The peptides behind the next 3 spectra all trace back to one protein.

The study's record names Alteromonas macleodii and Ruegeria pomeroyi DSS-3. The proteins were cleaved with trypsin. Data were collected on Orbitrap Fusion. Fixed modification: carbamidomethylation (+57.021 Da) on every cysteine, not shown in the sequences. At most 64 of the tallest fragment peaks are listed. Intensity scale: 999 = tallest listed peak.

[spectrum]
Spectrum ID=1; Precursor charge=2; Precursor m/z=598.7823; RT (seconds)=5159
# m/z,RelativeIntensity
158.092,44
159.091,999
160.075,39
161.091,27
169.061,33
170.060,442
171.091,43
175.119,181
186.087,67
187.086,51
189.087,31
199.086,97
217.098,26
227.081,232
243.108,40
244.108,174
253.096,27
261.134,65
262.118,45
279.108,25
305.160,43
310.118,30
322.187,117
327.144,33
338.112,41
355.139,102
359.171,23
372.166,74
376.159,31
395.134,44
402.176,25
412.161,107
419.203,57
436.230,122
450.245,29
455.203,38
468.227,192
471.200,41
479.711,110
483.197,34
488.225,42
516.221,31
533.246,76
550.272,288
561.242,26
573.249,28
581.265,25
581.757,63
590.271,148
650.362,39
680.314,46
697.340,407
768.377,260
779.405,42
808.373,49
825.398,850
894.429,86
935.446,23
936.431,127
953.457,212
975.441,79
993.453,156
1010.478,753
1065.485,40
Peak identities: y1 175.119, y2 322.187, y3 436.230, y4 550.272, y5 697.340, y6 768.377, y7 825.398, y8 953.457, y9 1010.478, b2 244.108, b3 372.166, y1-NH3 158.092, y2-NH3 305.160, y3-NH3 419.203, y4-NH3 533.246, y5-NH3 680.314, y7-NH3 808.373, y8-NH3 936.431, y9-NH3 993.453, b3-NH3 355.139, b4-NH3 412.161, b5-NH3 483.197, precursor-NH3++ 590.271, internal GQ 186.087, internal GQG 243.108, internal FN 262.118, internal FNN 376.159, imm(W) 159.091
Plausible peptides:
  WGQGAFNNFR: confident, 99%
Probably mixed in: TSIDESIAGFR, 2+, precursor 598.30. Ions: b2 189.087, y4 450.245, y6 650.362, y7 779.405, y8 894.429

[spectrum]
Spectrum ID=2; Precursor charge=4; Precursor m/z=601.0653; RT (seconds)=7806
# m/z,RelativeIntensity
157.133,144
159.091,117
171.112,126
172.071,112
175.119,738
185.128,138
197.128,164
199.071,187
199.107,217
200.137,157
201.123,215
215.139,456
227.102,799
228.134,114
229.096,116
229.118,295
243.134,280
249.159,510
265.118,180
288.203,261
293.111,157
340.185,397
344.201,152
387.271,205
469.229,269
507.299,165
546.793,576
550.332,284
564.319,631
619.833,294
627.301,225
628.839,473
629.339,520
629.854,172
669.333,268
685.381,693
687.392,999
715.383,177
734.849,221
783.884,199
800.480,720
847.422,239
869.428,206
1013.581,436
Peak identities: y1 175.119, y2 288.203, y3 387.271, y4 550.332, y5 687.392, y5++ 344.201, y6 800.480, y9 1013.581, y9++ 507.299, y10++ 564.319, y11++ 628.839, y12++ 685.381, b2 229.118, b6 627.301, b8 869.428, y11-H2O++ 619.833, a2 201.123, internal NG 172.071, internal PE-CO 199.107, internal EI-CO 215.139, internal PE 227.102, internal EI 243.134, internal EY-CO 265.118, internal EY 293.111, internal PEI 340.185, internal PEIE 469.229, y11++ M+1 629.339
Plausible peptides:
  IDTAPEIEYIENGGVLHYVLR: confident, 99%

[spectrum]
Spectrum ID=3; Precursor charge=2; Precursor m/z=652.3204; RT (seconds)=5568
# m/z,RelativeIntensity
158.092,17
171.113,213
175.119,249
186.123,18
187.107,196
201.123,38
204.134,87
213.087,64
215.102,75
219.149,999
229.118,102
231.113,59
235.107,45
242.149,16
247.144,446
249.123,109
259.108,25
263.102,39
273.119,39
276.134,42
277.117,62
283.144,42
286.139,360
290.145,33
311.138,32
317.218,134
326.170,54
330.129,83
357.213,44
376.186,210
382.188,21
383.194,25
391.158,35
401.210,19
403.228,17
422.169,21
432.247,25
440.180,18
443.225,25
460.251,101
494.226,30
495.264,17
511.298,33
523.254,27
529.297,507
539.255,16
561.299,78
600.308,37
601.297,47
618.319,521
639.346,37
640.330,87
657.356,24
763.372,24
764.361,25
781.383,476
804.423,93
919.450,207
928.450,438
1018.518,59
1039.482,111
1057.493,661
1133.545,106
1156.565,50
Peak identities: y1 175.119, y2 290.145, y3 403.228, y4 460.251, y5 561.299, y6 618.319, y7 781.383, y8 928.450, y9 1057.493, y10 1156.565, b2 247.144, b3 376.186, b4 523.254, y1-NH3 158.092, y2-NH3 273.119, y4-NH3 443.225, y6-H2O 600.308, y6-NH3 601.297, y7-H2O 763.372, y7-NH3 764.361, y7-H2O++ 382.188, y9-H2O 1039.482, a2 219.149, internal GL 171.113, internal VE-CO 201.123, internal VE 229.118, internal EF-CO 249.123, internal EF-H2O 259.108, internal EF 277.117, internal FY-CO 283.144, internal GLD 286.139, internal FY 311.138, internal EFY-H2O 422.169, internal EFY 440.180
Plausible peptides:
  FVEFYGTGLDR: confident, 99%

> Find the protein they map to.
Aconitate hydratase (acnA, Q5LR20, Ruegeria pomeroyi).

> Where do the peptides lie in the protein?
WGQGAFNNFR (168-177), FVEFYGTGLDR (291-301), IDTAPEIEYIENGGVLHYVLR (870-890).

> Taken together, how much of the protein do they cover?
The covered part amounts to 42 of 896 residues (5%).